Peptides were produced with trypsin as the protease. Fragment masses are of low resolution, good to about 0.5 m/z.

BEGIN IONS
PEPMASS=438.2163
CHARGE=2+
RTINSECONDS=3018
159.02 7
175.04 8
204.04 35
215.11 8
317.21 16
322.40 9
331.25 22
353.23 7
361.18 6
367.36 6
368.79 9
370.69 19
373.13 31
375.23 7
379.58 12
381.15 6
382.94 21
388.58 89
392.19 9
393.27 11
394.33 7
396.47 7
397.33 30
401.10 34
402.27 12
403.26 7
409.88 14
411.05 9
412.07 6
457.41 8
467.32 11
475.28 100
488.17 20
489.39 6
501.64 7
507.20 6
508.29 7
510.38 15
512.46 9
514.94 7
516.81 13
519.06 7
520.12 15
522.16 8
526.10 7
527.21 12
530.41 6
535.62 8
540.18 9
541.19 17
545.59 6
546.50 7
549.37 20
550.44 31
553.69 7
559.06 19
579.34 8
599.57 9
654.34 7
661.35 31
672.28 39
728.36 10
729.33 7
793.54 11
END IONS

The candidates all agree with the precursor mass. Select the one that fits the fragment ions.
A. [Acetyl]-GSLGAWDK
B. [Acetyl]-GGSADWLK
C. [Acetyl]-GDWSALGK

[Acetyl]-GDWSALGK, labeled C. How many b and y ions does each candidate match? 3 for A, 2 for B and 12 for C.

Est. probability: 0.99
Labelled peaks:
159.02 → imm(W)
204.04 → y2
215.11 → b2
317.21 → y3
331.25 → y6 2+
373.13 → a3
388.58 → y7 2+
401.10 → b3
402.27 → b3 isotope
475.28 → y5
488.17 → b4
541.19 → b5-H2O
559.06 → b5
654.34 → b6-H2O
661.35 → y6
672.28 → b6
729.33 → b7